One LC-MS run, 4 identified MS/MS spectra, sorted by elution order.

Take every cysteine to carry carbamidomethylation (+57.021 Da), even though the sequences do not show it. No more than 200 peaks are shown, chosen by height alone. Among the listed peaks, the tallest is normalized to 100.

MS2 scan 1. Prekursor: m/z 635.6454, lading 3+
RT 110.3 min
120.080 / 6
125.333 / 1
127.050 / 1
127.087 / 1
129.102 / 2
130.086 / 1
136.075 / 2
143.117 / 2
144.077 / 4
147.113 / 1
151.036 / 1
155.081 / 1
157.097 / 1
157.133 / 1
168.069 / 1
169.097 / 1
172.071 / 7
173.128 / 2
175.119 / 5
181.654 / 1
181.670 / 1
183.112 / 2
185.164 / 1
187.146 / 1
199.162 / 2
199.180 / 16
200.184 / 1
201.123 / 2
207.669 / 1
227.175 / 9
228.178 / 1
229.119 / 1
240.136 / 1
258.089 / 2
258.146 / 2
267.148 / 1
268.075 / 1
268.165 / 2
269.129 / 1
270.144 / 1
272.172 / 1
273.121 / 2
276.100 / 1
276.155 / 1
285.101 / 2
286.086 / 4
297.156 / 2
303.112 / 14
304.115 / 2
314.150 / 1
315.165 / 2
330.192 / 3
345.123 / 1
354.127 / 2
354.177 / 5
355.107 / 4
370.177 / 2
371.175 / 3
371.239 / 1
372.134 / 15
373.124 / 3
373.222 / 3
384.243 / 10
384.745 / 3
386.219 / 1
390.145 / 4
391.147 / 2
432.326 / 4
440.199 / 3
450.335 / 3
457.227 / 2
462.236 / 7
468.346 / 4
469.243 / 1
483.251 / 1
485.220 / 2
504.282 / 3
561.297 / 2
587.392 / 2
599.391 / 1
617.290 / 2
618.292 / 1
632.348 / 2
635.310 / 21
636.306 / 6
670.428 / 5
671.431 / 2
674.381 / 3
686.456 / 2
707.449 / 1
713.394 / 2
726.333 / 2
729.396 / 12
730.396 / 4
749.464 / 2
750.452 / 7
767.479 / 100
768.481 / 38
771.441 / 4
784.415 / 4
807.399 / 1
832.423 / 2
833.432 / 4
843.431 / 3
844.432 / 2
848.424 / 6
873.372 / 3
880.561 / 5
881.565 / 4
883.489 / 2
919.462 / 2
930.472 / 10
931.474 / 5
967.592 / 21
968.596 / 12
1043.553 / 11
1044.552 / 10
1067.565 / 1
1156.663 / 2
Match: (-17.03)-QRDTLEM(+15.99)IASENFVPR
Estimated confidence: probable, 90%
Other contenders: none found
Calculated mass: 1903.9098 Da
Ions assigned: 120.080 imm. F, 175.119 y_1, 272.172 y_2, 371.239 y_3, 485.220 b_8-NH3++, 632.348 y_5, 726.333 b_6, 848.424 y_7, 873.372 b_7, 919.462 y_8
Likely interfering peptide: ILLSNPAVWEK, charge 2, m/z 635.36; its peaks: 147.113 y_1, 227.175 b_2, 276.155 y_2, 462.236 y_3, 729.396 y_6, 843.431 y_7, 930.472 y_8, 1043.553 y_9

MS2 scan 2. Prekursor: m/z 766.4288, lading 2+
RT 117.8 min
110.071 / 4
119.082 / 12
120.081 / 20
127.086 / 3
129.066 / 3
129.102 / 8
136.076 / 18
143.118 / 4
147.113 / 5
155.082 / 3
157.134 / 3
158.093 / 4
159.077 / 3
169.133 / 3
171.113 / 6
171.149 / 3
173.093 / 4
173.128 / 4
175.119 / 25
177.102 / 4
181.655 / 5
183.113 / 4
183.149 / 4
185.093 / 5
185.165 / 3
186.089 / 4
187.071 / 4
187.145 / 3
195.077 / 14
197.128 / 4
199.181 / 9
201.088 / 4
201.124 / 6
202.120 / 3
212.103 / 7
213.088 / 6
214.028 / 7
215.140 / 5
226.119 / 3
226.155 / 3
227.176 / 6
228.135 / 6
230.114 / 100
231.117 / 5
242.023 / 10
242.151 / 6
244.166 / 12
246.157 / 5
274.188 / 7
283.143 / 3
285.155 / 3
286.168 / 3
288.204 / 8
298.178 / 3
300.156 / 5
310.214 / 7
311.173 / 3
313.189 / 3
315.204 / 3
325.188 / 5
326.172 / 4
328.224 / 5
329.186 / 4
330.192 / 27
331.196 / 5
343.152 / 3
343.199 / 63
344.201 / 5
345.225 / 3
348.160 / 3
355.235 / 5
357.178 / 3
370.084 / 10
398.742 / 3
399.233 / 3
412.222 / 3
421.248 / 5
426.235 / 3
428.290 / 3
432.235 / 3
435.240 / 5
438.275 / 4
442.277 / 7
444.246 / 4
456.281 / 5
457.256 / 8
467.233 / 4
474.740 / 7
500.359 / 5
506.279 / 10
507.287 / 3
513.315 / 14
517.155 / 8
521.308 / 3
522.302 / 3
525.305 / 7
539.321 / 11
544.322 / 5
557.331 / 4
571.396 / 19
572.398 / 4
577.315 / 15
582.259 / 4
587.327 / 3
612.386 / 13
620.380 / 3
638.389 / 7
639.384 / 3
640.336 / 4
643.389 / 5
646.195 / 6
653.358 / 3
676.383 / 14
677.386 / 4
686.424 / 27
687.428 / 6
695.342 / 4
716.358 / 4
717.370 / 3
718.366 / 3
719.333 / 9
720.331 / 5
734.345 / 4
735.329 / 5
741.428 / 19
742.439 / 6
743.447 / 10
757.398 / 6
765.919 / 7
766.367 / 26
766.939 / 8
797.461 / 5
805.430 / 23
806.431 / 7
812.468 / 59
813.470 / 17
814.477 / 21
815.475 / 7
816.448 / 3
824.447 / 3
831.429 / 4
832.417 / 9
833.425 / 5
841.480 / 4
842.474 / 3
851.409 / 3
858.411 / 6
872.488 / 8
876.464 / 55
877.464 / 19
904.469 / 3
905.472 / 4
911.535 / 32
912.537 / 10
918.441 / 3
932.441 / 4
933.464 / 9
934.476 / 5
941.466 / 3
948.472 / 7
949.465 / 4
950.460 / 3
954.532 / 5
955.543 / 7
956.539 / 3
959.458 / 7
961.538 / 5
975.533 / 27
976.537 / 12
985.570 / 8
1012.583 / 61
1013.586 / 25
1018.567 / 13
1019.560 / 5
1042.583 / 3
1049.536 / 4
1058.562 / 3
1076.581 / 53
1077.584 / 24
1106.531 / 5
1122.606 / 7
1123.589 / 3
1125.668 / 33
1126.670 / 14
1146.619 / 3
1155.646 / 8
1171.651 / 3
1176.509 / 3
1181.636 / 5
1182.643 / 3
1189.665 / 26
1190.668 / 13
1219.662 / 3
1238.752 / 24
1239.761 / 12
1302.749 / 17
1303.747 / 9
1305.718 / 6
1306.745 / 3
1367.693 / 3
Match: TQLLTVAEVAALM(+15.99)R
Estimated confidence: secure, 99%
Other contenders: none found
Calculated mass: 1530.8440 Da
Ions assigned: 158.093 y_1-NH3, 175.119 y_1, 202.120 a_2, 212.103 b_2-H2O, 213.088 b_2-NH3, 230.114 b_2, 231.117 b_2 iso1, 242.151 internal-VAA, 300.156 internal-VAE, 310.214 internal-LLT-H2O, 315.204 a_3, 325.188 b_3-H2O, 326.172 b_3-NH3, 328.224 internal-LLT, 343.199 b_3, 344.201 b_3 iso1, 355.235 internal-QLL, 428.290 a_4, 435.240 y_3, 438.275 b_4-H2O, 442.277 y_4-CH4SO, 456.281 b_4, 506.279 y_4, 507.287 y_4 iso1, 513.315 y_5-CH4SO, 539.321 b_5-H2O, 557.331 b_5, 577.315 y_5, 612.386 y_6-CH4SO, 638.389 b_6-H2O, 676.383 y_6, 677.386 y_6 iso1, 741.428 y_7-CH4SO, 805.430 y_7, 806.431 y_7 iso1, 812.468 y_8-CH4SO, 813.470 y_8-CH4SO iso1, 876.464 y_8, 877.464 y_8 iso1, 911.535 y_9-CH4SO, 912.537 y_9-CH4SO iso1, 955.543 b_9, 956.539 b_9 iso1, 975.533 y_9, 976.537 y_9 iso1, 1012.583 y_10-CH4SO, 1013.586 y_10-CH4SO iso1, 1058.562 y_10-H2O, 1076.581 y_10, 1077.584 y_10 iso1, 1125.668 y_11-CH4SO, 1126.670 y_11-CH4SO iso1, 1171.651 y_11-H2O, 1189.665 y_11, 1190.668 y_11 iso1, 1238.752 y_12-CH4SO, 1239.761 y_12-CH4SO iso1, 1302.749 y_12, 1303.747 y_12 iso1
Likely interfering peptide: AEISM(+15.99)LEGAVLDIR, charge 2, m/z 766.90; its peaks: 201.088 b_2, 288.204 y_2, 686.424 y_6, 743.447 y_7, 872.488 y_8, 985.570 y_9

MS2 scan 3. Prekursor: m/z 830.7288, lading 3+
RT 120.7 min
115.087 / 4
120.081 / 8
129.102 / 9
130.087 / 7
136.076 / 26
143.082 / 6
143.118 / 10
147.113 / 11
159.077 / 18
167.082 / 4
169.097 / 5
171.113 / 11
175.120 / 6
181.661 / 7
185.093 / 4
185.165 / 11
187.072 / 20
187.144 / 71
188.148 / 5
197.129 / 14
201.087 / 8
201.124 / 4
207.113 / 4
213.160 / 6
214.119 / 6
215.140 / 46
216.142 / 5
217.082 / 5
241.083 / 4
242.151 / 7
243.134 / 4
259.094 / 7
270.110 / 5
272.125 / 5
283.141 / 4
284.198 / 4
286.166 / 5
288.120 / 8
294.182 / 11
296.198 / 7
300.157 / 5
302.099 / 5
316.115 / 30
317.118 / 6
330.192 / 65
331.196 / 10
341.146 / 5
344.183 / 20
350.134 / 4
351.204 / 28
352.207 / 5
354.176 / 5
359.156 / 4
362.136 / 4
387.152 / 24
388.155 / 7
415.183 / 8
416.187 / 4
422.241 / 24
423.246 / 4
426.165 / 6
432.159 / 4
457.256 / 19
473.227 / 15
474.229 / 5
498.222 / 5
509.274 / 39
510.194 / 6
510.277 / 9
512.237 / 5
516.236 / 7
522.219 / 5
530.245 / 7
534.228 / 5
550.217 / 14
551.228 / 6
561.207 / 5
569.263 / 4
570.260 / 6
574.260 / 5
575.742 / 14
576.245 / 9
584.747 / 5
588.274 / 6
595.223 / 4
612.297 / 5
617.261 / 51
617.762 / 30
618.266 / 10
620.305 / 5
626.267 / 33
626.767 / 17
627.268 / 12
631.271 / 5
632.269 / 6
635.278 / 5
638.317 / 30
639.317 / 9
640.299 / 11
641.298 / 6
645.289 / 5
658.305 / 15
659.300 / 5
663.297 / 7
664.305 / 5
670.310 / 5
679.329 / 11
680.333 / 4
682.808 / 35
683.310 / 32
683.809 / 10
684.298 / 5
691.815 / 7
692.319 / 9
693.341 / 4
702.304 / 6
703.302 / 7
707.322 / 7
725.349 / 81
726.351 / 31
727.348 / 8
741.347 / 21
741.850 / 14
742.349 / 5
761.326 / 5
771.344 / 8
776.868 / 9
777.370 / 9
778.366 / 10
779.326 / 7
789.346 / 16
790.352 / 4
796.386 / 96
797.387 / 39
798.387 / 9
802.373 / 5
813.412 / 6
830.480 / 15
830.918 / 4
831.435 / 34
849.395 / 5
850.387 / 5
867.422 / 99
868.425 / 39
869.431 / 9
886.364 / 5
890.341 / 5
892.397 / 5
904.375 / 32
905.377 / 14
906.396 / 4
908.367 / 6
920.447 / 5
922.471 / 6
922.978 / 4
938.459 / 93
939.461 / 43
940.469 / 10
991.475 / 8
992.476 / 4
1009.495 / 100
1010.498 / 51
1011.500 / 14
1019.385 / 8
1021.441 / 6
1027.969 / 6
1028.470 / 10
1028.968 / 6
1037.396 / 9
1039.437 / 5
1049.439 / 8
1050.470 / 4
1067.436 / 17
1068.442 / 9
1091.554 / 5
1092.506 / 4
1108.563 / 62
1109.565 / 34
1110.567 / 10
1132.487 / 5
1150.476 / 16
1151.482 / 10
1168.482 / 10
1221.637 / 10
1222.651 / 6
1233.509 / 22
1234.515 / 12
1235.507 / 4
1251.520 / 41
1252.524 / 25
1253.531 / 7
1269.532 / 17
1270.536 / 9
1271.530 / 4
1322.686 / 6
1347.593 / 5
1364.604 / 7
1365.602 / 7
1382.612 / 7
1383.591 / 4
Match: TLEEGGAMDYTTIVAAAASESAGFK
Estimated confidence: secure, 99%
Other contenders: none found
Calculated mass: 2489.1632 Da
Ions assigned: 115.087 internal-AA-CO, 120.081 imm. F, 129.102 y_1-H2O, 130.087 y_1-NH3, 136.076 imm. Y, 143.082 internal-AA, 143.118 internal-VA-CO, 147.113 y_1, 159.077 internal-AS, 171.113 internal-VA, 185.165 internal-IV-CO, 187.072 internal-EG, 187.144 a_2, 188.148 a_2 iso1, 197.129 b_2-H2O, 213.160 internal-IV, 214.119 internal-AAA, 215.140 b_2, 216.142 b_2 iso1, 217.082 internal-SE, 241.083 internal-EE-H2O, 242.151 internal-VAA, 243.134 internal-LE, 259.094 internal-EE, 270.110 internal-ASE-H2O, 284.198 internal-IVA, 288.120 internal-ASE, 294.182 y_2, 316.115 internal-EEG, 317.118 internal-EEG iso1, 344.183 b_3, 351.204 y_3, 352.207 y_3 iso1, 354.176 y_7-H2O++, 359.156 internal-AASE, 422.241 y_4, 423.246 y_4 iso1, 473.227 b_4, 474.229 b_4 iso1, 509.274 y_5, 510.277 y_5 iso1, 512.237 b_5-H2O, 530.245 b_5, 569.263 b_6-H2O, 620.305 y_6-H2O, 638.317 y_6, 639.317 y_6 iso1, 640.299 b_7-H2O, 641.298 b_7-H2O iso1, 658.305 b_7, 725.349 y_7, 726.351 y_7 iso1, 727.348 y_7 iso2, 778.366 y_8-H2O, 789.346 b_8, 790.352 b_8 iso1, 796.386 y_8, 797.387 y_8 iso1, 798.387 y_8 iso2, 850.387 y_9-NH3, 867.422 y_9, 868.425 y_9 iso1, 869.431 y_9 iso2, 886.364 b_9-H2O, 904.375 b_9, 905.377 b_9 iso1, 920.447 y_10-H2O, 938.459 y_10, 939.461 y_10 iso1, 940.469 y_10 iso2, 1009.495 y_11, 1010.498 y_11 iso1, 1011.500 y_11 iso2, 1039.437 a_10, 1067.436 b_10, 1068.442 b_10 iso1, 1108.563 y_12, 1109.565 y_12 iso1, 1110.567 y_12 iso2, 1150.476 b_11-H2O, 1151.482 b_11-H2O iso1, 1168.482 b_11, 1251.520 b_12-H2O, 1252.524 b_12-H2O iso1, 1253.531 b_12-H2O iso2, 1269.532 b_12, 1270.536 b_12 iso1, 1271.530 b_12 iso2, 1322.686 y_14, 1364.604 b_13-H2O, 1365.602 b_13-H2O iso1, 1382.612 b_13

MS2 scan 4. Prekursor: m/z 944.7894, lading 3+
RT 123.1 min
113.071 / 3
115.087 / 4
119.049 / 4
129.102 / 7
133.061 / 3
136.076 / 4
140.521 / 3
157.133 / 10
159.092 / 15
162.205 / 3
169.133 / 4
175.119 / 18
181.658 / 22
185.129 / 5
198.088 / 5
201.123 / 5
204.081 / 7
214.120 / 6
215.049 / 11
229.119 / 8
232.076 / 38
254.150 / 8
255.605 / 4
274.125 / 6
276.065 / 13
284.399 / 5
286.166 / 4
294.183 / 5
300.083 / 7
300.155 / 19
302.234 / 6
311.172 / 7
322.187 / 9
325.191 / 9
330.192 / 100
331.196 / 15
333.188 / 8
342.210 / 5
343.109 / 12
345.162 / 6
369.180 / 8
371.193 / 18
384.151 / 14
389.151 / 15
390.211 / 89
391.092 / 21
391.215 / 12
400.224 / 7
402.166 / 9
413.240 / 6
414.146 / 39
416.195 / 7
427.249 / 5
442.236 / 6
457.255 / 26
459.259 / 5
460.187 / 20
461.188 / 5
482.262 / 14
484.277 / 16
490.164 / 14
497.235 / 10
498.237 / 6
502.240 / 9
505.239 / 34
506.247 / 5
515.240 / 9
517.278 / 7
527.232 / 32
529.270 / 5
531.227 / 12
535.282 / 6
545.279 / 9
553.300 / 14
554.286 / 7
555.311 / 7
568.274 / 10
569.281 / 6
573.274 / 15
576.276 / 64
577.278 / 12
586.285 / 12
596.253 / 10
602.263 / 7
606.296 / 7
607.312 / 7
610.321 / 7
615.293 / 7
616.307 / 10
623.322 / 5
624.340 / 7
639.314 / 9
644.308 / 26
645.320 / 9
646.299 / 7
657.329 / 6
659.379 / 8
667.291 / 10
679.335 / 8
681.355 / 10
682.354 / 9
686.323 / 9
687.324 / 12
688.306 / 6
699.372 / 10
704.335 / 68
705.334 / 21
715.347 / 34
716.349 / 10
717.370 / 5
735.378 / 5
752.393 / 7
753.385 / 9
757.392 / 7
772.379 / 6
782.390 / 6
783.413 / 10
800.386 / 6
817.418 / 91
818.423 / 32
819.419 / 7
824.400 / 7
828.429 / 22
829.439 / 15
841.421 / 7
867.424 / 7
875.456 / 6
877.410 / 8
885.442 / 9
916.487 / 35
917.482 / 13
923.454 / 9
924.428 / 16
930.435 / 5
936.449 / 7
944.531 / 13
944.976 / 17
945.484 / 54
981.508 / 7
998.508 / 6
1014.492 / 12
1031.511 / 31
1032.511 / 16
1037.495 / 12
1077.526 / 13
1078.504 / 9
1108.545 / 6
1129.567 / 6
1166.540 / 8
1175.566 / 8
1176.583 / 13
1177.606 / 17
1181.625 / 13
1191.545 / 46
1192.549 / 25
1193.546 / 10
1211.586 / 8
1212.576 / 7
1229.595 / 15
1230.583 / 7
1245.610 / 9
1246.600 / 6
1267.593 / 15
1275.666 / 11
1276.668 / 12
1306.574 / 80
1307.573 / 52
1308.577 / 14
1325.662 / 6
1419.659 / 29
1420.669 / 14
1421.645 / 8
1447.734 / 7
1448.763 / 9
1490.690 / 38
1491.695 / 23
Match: ACIDLAALGENTIAIDCDVLQADGGTR
Estimated confidence: secure, 99%
Other contenders: none found
Calculated mass: 2831.3430 Da
Ions assigned: 157.133 internal-LA-CO, 175.119 y_1, 185.129 internal-LA, 201.123 internal-ID-CO, 204.081 a_2, 229.119 internal-ID, 232.076 b_2, 274.125 internal-CI, 276.065 internal-DC, 300.155 internal-DLA, 333.188 y_3, 345.162 b_3, 371.193 internal-DLAA, 389.151 internal-CID, 390.211 y_4, 391.092 internal-DCD, 391.215 y_4 iso1, 402.166 internal-GENT, 413.240 internal-IDLA, 460.187 b_4, 461.188 b_4 iso1, 490.164 internal-DCDV, 505.239 y_5, 506.247 y_5 iso1, 545.279 a_5, 573.274 b_5, 576.276 y_6, 577.278 y_6 iso1, 644.308 b_6, 686.323 y_7-H2O, 704.335 y_7, 705.334 y_7 iso1, 715.347 b_7, 716.349 b_7 iso1, 800.386 y_8-NH3, 817.418 y_8, 818.423 y_8 iso1, 819.419 y_8 iso2, 828.429 b_8, 829.439 b_8 iso1, 916.487 y_9, 917.482 y_9 iso1, 1014.492 b_10, 1031.511 y_10, 1032.511 y_10 iso1, 1191.545 y_11, 1192.549 y_11 iso1, 1193.546 y_11 iso2, 1211.586 b_12-H2O, 1229.595 b_12, 1306.574 y_12, 1307.573 y_12 iso1, 1308.577 y_12 iso2, 1419.659 y_13, 1420.669 y_13 iso1, 1490.690 y_14, 1491.695 y_14 iso1

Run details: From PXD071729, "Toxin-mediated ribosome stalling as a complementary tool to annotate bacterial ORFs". The sample analysed here came from Mycobacterium tuberculosis H37Rv. enzyme=trypsin. Data acquired on Orbitrap Eclipse.